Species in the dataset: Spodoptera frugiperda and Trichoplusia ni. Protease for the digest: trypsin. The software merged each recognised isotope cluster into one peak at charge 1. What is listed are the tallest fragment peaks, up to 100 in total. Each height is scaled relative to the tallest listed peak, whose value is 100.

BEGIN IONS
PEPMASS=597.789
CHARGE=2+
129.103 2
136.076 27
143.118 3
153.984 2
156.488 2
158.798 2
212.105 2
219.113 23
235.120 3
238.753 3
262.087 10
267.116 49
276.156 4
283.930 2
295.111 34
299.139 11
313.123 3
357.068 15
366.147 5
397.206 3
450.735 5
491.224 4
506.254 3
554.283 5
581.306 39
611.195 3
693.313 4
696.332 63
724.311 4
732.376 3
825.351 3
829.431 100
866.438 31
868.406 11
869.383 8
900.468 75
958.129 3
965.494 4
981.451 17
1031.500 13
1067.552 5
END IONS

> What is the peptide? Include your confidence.
1. YMAPEVLDEK | firm, 99%

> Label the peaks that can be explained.
y2 276.156; y6 732.376; y7 829.431; y8 900.468; y8++ 450.735; y9 1031.500; b2 295.111; b3 366.147; y1-H2O 129.103; a2 267.116; internal-APEV 397.206; internal-PEVLD 554.283; imm(Y) 136.076

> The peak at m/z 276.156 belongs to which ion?
At m/z 276.156 the ion is y2, which denotes the last 2 residues (EK), charge 1+.

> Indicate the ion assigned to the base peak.
The signal at m/z 829.431 corresponds to y7, namely the last 7 residues (PEVLDEK), charge 1+.

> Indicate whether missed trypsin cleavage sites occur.
Zero.